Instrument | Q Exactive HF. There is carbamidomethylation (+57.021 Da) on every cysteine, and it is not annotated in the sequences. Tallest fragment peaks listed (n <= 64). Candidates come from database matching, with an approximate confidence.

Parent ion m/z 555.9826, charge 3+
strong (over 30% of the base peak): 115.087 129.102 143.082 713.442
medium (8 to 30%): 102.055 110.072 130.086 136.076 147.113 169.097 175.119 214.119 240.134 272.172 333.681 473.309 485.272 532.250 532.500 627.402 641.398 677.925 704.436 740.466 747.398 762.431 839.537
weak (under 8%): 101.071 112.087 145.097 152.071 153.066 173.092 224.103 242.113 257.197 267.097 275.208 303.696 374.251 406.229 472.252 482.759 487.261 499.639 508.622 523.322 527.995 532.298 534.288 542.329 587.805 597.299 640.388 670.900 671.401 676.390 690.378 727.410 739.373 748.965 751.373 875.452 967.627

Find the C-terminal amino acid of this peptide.
Lysine (K).

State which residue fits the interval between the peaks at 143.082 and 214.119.
The gap comes to 71.037. The residue that fits is alanine (A), residue mass 71.037.

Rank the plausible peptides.
AAATSAKKVVVS(+79.97)PTKK
Probability: 98%
Other possibilities: none

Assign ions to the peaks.
mz,ion
147.113,y1
275.208,y2
473.309,y4
739.373,y6
676.390,y12 2+
762.431,y14 2+
508.622,y14 3+
532.298,y15 3+
143.082,b2
214.119,b3
129.102,y1-H2O
130.086,y1-NH3
257.197,y2-H2O
542.329,y5-H3PO4
641.398,y6-H3PO4
740.466,y7-H3PO4
839.537,y8-H3PO4
967.627,y9-H3PO4
627.402,y12-H3PO4 2+
677.925,y13-H3PO4 2+
713.442,y14-H3PO4 2+
748.965,y15-H3PO4 2+
115.087,a2
523.322,p-H3PO4 3+
145.097,int AT-CO
173.092,int AT